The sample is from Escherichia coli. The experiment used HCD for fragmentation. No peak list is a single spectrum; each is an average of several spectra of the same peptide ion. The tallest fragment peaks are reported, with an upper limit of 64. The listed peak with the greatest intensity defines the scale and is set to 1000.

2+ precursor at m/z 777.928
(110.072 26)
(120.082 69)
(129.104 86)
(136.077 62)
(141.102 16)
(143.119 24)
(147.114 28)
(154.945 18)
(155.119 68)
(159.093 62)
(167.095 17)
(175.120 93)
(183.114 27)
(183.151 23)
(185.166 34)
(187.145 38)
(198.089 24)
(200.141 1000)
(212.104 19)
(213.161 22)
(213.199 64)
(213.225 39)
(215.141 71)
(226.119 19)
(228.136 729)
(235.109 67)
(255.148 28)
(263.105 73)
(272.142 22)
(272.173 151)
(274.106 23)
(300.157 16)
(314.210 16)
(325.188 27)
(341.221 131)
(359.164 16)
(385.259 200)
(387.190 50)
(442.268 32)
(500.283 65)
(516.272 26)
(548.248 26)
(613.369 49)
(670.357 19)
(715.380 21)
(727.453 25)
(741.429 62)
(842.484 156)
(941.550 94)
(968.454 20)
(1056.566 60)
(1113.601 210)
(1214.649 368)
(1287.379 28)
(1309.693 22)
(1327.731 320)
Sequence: [Carbamidomethyl]-AVITGDVTQIDLPR [high]
Matched intensity: 78%; Cleavages seen: 12 of 13; From protein: PhoH-like protein (ybeZ, P0A9K3); Position in protein: 265-278; Order not fixed by the main ion series: A1-V2
Peak assignments:
(110.072 26) <?>
(120.082 69) <?>
(129.104 86) <?>
(136.077 62) <?>
(141.102 16) <?>
(143.119 24) <?>
(147.114 28) <?>
(154.945 18) <?>
(155.119 68) <?>
(159.093 62) <?>
(167.095 17) <?>
(175.120 93) <y1>
(183.114 27) <?>
(183.151 23) <?>
(185.166 34) <internal VI-CO>
(187.145 38) <internal IT-CO>
(198.089 24) <?>
(200.141 1000) <a2>
(212.104 19) <?>
(213.161 22) <internal VI>
(213.199 64) <?>
(213.225 39) <?>
(215.141 71) <internal IT>
(226.119 19) <?>
(228.136 729) <b2>
(235.109 67) <?>
(255.148 28) <y2-NH3>
(263.105 73) <?>
(272.142 22) <?>
(272.173 151) <y2>
(274.106 23) <internal TGD>
(300.157 16) <?>
(314.210 16) <internal VIT>
(325.188 27) <?>
(341.221 131) <b3>
(359.164 16) <?>
(385.259 200) <y3>
(387.190 50) <internal ITGD>
(442.268 32) <b4>
(500.283 65) <y4>
(516.272 26) <?>
(548.248 26) <?>
(613.369 49) <y5>
(670.357 19) <?>
(715.380 21) <?>
(727.453 25) <?>
(741.429 62) <y6>
(842.484 156) <y7>
(941.550 94) <y8>
(968.454 20) <?>
(1056.566 60) <y9>
(1113.601 210) <y10>
(1214.649 368) <y11>
(1287.379 28) <?>
(1309.693 22) <?>
(1327.731 320) <y12>